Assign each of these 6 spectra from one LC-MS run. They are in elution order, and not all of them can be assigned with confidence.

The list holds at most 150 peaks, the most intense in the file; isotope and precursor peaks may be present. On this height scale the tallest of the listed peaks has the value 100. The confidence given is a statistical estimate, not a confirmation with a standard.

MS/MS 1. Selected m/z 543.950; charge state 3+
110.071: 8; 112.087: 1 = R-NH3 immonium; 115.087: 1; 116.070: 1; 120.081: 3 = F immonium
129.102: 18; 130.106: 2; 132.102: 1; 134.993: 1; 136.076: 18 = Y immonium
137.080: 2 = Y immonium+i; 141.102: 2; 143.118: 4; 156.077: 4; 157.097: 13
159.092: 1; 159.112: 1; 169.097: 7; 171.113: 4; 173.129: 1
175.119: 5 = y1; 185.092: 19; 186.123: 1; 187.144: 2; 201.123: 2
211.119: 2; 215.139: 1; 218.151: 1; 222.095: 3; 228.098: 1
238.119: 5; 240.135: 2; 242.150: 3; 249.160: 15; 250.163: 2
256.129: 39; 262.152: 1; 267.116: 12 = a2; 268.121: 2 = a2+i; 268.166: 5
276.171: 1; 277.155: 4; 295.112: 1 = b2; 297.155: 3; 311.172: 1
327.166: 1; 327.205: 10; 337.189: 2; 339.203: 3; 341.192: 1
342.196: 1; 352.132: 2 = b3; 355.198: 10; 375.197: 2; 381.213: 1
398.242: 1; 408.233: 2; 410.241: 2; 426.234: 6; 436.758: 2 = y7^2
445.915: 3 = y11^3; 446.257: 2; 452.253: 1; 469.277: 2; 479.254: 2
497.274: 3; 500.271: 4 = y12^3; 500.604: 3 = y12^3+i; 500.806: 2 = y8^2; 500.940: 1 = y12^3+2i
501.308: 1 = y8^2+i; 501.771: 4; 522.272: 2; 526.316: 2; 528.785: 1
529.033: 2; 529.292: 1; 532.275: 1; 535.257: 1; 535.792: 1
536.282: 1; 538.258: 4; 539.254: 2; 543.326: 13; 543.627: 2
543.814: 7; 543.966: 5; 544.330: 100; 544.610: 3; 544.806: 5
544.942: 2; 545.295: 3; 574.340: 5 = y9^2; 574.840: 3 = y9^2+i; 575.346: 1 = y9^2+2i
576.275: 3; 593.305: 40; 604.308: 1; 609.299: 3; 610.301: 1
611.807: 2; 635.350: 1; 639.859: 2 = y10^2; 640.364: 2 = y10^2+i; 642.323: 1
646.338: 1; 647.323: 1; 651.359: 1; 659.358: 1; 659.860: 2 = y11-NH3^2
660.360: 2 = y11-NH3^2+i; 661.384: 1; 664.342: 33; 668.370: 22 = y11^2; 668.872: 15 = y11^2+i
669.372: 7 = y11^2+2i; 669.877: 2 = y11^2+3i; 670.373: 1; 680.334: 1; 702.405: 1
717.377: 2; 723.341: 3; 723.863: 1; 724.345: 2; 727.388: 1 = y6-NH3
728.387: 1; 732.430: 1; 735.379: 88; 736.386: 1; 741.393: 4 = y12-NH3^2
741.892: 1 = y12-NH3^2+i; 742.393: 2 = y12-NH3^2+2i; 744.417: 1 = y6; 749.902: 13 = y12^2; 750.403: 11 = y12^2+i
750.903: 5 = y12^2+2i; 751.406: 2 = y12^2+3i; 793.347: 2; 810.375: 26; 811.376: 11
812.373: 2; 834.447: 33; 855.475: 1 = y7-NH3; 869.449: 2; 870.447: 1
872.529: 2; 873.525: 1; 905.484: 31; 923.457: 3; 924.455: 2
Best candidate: MYGMFKKVNARER, 95%
Theoretical neutral mass: 1628.8279 Da | Taxon: Homo sapiens | Observed mass: 1628.828 Da

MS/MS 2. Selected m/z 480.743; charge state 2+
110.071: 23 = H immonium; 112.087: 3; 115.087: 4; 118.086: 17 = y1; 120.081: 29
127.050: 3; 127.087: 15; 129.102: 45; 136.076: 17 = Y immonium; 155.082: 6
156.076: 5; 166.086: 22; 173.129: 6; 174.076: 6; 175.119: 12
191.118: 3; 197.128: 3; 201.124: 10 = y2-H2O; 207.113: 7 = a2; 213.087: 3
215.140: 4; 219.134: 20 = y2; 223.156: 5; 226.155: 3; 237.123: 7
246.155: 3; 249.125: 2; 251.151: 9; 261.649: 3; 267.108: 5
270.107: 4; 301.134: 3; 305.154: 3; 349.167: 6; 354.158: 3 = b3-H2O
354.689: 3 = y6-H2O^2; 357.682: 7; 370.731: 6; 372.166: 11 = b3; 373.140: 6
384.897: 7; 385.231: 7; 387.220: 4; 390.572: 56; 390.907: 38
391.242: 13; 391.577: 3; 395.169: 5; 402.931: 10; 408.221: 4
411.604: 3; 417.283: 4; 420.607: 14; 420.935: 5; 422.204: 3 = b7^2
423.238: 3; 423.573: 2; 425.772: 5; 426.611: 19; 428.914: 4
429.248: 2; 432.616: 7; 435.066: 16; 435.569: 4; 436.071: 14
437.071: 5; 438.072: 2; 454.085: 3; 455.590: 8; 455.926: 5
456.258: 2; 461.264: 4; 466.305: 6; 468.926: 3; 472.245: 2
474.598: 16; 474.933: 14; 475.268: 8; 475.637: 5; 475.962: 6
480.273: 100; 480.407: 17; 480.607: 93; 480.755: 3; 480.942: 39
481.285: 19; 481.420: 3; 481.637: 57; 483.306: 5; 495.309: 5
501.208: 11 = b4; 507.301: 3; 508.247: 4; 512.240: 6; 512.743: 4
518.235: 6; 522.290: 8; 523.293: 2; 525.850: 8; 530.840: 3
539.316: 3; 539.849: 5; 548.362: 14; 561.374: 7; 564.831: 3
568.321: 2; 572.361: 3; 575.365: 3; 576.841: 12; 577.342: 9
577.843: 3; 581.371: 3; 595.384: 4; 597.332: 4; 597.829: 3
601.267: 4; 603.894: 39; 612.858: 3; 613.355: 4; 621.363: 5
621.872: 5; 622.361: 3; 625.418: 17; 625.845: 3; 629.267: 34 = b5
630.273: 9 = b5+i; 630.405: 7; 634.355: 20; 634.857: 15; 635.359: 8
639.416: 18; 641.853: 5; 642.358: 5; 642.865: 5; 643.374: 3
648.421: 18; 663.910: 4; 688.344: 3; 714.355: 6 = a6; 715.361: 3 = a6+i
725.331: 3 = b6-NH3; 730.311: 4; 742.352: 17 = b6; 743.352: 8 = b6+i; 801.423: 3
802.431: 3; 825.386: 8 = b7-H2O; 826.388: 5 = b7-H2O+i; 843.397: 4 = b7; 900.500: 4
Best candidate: AYHEQLTV, 85%
Theoretical neutral mass: 959.4712 Da | Taxon: Homo sapiens | Observed mass: 959.471 Da

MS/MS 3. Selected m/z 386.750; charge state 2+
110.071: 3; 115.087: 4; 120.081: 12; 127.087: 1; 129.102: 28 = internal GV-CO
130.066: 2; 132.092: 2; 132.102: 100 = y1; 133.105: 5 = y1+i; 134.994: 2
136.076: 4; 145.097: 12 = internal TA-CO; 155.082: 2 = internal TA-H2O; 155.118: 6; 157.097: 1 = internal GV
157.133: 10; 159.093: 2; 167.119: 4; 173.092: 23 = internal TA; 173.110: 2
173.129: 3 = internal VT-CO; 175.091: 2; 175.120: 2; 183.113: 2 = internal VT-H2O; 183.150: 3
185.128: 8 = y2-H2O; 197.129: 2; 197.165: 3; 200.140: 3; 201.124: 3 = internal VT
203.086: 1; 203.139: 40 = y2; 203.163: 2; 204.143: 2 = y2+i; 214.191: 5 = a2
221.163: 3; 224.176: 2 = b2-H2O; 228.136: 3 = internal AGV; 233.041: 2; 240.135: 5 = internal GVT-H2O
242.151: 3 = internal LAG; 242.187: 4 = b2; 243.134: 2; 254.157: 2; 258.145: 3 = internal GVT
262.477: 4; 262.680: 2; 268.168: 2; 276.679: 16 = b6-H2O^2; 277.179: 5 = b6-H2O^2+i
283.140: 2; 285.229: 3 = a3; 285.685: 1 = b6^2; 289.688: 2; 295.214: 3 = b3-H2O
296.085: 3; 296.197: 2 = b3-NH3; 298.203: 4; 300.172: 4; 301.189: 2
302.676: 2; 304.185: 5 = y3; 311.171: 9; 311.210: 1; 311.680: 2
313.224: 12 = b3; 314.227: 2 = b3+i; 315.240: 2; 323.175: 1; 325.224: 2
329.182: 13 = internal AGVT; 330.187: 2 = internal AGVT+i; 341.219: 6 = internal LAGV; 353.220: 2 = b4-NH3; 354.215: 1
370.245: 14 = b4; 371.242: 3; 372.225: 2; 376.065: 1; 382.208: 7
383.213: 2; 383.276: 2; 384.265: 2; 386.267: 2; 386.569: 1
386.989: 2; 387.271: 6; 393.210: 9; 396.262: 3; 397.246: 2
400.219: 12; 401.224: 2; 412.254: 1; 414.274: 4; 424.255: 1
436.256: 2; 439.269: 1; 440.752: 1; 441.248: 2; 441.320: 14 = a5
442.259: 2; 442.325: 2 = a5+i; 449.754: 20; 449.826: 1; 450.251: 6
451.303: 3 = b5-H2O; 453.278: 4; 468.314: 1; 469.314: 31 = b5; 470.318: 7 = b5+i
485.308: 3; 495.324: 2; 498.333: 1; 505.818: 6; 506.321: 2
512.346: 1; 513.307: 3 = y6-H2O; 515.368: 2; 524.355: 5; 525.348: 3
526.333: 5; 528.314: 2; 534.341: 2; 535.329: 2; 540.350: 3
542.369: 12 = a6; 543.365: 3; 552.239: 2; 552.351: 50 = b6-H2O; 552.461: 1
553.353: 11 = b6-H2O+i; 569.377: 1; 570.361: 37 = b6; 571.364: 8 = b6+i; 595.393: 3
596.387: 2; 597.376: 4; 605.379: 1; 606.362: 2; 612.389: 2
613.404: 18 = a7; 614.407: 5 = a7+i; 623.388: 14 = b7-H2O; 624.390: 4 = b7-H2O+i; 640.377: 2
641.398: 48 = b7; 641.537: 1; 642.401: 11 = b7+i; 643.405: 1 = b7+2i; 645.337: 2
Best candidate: KLAGVTAL, 90%
Theoretical neutral mass: 771.4854 Da | Taxon: Homo sapiens | Observed mass: 771.485 Da

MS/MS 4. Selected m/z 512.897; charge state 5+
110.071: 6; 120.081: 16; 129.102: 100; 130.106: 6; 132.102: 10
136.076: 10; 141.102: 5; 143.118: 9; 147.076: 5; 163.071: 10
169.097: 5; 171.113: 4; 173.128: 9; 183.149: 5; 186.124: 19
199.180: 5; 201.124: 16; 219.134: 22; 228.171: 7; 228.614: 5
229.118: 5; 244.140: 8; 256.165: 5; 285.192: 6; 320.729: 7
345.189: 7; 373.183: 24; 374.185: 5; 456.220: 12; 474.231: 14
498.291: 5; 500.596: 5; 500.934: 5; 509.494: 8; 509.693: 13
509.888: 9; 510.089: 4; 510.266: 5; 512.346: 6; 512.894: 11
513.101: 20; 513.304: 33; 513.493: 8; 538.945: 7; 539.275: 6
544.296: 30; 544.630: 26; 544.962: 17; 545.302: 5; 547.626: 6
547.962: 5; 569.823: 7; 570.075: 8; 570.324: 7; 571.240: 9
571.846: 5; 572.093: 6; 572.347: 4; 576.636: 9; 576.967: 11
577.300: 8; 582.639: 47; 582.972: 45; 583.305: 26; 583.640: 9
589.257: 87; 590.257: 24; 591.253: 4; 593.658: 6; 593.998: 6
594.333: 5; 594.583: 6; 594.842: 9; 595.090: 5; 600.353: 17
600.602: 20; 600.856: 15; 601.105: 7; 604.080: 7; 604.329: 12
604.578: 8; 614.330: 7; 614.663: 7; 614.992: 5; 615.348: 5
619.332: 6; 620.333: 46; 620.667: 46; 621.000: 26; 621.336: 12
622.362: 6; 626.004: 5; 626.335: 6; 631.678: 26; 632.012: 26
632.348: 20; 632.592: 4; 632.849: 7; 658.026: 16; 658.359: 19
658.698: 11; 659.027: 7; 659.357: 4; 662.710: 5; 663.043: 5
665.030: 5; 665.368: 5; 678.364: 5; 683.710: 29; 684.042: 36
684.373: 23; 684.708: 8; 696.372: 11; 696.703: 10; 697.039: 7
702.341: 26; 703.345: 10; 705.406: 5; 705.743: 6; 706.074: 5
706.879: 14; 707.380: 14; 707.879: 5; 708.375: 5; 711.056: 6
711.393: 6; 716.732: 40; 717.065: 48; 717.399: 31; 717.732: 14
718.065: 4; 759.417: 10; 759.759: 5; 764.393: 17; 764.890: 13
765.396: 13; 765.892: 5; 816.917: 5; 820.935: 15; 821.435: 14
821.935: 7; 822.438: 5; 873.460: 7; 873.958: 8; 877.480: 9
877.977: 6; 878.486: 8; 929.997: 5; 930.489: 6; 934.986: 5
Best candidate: no reliable match
Observed mass: 2559.449 Da

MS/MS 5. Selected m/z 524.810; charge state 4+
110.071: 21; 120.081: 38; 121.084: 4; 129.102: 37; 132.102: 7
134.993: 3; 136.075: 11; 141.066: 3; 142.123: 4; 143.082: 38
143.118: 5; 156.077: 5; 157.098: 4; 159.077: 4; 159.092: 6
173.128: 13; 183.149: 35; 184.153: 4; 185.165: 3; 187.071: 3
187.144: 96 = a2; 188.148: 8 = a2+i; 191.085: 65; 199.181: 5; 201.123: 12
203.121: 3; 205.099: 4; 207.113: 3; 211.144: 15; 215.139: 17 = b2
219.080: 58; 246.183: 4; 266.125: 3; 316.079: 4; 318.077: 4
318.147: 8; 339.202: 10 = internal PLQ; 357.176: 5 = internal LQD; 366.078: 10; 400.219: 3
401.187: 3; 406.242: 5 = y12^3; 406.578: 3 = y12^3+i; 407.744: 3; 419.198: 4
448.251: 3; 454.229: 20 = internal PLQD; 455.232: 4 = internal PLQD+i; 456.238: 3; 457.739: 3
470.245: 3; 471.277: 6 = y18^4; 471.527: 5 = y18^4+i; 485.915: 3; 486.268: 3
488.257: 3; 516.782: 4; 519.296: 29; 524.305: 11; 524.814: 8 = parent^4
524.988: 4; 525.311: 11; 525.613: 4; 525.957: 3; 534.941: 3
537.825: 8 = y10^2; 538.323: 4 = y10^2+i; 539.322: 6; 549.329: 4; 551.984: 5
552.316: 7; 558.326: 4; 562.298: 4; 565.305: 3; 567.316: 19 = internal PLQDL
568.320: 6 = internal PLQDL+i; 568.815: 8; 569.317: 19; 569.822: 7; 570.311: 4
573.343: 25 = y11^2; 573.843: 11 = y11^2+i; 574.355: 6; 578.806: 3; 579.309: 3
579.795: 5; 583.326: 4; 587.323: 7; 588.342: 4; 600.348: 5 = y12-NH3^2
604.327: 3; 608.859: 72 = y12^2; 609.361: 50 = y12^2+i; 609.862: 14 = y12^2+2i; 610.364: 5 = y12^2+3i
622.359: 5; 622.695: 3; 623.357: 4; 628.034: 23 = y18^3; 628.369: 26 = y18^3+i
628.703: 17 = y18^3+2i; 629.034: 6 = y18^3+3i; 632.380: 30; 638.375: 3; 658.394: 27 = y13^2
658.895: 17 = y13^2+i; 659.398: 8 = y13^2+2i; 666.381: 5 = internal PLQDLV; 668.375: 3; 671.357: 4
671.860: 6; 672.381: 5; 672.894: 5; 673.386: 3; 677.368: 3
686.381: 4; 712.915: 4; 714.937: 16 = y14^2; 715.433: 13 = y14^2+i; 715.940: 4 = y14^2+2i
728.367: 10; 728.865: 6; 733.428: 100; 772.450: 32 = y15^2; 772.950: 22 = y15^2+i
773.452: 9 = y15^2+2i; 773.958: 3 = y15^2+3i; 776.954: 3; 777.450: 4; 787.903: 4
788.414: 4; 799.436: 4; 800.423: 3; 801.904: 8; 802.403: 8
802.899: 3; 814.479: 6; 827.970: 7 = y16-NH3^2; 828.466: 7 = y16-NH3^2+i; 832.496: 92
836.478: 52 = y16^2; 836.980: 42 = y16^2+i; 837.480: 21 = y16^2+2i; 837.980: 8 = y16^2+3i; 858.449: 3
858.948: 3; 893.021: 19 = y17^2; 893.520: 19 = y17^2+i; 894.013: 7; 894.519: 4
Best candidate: TIPLQDLVAAGRLGTSVRKT, 90%
Theoretical neutral mass: 2095.2113 Da | Taxon: Homo sapiens | Observed mass: 2095.211 Da

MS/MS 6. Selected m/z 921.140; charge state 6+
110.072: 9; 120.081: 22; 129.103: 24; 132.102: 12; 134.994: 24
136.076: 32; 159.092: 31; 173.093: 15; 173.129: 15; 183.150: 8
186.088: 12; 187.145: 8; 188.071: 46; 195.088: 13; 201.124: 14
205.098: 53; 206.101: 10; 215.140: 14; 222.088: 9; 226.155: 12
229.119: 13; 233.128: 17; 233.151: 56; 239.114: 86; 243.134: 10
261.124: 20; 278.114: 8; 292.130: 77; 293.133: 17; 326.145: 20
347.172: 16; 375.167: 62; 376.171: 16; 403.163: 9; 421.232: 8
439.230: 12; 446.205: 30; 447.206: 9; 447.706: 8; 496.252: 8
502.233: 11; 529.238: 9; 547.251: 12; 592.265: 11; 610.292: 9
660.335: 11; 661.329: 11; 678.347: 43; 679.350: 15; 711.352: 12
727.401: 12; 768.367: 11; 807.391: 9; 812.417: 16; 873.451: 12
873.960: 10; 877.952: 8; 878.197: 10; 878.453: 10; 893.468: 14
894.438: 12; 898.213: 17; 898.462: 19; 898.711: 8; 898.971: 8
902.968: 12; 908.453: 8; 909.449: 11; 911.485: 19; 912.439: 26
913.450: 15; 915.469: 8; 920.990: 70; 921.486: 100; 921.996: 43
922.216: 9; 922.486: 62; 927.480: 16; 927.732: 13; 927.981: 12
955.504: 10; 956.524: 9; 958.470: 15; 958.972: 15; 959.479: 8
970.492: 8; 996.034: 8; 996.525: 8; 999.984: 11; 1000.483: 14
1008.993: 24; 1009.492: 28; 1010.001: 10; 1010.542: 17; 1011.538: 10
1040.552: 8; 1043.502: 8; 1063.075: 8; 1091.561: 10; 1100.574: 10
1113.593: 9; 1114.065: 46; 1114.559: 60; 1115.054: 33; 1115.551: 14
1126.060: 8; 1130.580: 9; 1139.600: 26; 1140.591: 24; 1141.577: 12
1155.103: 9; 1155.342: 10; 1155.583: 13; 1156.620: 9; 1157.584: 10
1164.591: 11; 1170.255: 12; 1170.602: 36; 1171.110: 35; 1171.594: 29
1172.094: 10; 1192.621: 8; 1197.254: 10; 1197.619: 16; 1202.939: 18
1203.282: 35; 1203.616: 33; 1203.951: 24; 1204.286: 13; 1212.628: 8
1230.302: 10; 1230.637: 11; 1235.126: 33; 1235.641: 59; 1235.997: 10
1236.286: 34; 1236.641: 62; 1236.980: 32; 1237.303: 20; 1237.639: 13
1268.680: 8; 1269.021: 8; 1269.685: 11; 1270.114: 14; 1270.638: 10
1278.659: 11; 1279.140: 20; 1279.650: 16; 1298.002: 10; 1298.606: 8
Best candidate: unassigned
Observed mass: 5520.796 Da

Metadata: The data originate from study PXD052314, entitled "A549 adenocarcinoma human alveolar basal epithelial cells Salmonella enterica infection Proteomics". Species in the dataset: Escherichia coli and Homo sapiens. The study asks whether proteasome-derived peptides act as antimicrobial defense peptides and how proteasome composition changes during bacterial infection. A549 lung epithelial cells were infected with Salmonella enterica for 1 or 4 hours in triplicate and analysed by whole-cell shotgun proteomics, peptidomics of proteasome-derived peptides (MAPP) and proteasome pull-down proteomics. Sample details: strain: A549; material: cells. The samples were not digested with a protease. The measurements used Orbitrap Exploris 480 as the mass spectrometer and HCD for fragmentation.